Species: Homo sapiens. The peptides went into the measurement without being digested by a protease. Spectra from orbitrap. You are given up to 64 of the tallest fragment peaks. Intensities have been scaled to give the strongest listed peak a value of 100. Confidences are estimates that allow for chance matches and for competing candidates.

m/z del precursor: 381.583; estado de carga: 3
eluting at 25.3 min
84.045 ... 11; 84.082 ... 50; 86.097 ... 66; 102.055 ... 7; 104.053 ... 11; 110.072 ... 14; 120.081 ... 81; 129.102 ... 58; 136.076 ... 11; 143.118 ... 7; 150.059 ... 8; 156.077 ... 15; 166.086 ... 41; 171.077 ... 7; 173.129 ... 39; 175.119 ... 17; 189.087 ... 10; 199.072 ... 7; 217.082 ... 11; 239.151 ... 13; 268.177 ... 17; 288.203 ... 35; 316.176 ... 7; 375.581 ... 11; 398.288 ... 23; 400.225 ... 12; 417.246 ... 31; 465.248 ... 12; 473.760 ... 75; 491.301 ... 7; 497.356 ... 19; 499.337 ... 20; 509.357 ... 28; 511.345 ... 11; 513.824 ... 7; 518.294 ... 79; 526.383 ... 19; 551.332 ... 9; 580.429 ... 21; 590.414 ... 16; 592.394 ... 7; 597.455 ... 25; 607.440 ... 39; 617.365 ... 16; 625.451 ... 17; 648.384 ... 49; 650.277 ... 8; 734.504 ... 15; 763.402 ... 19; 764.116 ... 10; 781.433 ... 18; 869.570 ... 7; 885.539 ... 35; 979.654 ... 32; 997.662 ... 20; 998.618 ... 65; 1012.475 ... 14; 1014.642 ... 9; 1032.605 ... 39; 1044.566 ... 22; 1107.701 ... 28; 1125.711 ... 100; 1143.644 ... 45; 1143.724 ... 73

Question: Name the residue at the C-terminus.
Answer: The residue is arginine (R).

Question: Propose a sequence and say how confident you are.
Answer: KRLKVTELR (firm, 99%)

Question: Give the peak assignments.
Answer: 175.119 (y1), 288.203 (y2), 417.246 (y3), 518.294 (y4), 617.365 (y5), 1014.642 (y8), 398.288 (b3), 526.383 (b4), 625.451 (b5), 268.177 (b2-NH3), 509.357 (b4-NH3), 607.440 (b5-H2O), 597.455 (a5), 375.581 (prec-H2O+++), 497.356 (RLKV internal), 84.045 (immonium E-H2O), 84.082 (immonium K-NH3), 86.097 (immonium L/I), 102.055 (immonium E)